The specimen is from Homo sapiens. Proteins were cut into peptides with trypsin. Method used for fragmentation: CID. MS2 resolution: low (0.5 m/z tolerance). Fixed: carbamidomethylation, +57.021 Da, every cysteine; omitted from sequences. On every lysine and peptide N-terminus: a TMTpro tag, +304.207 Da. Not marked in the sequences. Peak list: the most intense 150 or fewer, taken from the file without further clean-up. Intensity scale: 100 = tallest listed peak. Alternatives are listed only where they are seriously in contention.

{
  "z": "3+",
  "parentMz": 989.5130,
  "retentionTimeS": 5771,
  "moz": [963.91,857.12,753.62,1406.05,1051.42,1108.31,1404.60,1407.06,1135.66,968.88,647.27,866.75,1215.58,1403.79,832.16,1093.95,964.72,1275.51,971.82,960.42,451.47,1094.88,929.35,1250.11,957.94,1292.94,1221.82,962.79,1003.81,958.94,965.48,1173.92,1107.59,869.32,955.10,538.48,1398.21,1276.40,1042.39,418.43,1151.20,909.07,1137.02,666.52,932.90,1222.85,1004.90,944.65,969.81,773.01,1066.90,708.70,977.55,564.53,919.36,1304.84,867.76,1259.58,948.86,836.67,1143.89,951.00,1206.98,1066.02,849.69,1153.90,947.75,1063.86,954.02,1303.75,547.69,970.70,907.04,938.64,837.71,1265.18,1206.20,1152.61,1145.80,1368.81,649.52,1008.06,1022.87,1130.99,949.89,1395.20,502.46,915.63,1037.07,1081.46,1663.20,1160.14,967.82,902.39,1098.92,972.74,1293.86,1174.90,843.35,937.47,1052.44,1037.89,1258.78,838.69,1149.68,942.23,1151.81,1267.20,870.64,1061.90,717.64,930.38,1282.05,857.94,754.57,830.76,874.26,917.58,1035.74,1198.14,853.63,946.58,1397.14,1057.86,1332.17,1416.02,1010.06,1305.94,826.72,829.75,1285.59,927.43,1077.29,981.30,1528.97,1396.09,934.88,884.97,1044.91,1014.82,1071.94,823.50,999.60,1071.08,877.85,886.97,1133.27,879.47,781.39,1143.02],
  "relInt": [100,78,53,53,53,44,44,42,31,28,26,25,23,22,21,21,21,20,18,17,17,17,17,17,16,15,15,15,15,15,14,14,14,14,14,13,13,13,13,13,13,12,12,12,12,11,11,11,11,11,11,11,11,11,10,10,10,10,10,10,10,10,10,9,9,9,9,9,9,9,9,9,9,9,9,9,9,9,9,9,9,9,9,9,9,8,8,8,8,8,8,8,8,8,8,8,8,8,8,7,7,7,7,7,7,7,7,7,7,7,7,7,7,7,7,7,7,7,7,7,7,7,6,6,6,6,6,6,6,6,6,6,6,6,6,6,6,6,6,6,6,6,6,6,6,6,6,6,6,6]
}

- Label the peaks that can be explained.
  451.47 (y1); 538.48 (y2); 666.52 (y3); 753.62 (y4); 866.75 (y5); 1003.81 (y6); 1173.92 (y8); 1304.84 (y9); 717.64 (y10++); 1130.99 (y17++); 1275.51 (y19++); 418.43 (b1); 836.67 (b4); 1221.82 (b7); 1292.94 (b8); 1406.05 (b9); 1663.20 (b11); 832.16 (b11++); 1051.42 (b15++); 1151.20 (b17++); 1215.58 (b18++); 1258.78 (b19++); 849.69 (y5-NH3); 1042.39 (b15-H2O++); 754.57 (y4 isotope); 867.76 (y5 isotope); 1004.90 (y6 isotope); 1174.90 (y8 isotope); 1222.85 (b7 isotope); 1293.86 (b8 isotope); 1305.94 (y9 isotope); 1407.06 (b9 isotope)

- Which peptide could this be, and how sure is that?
  ICEEQEQALQEMGLHLSQSK
Confidence: high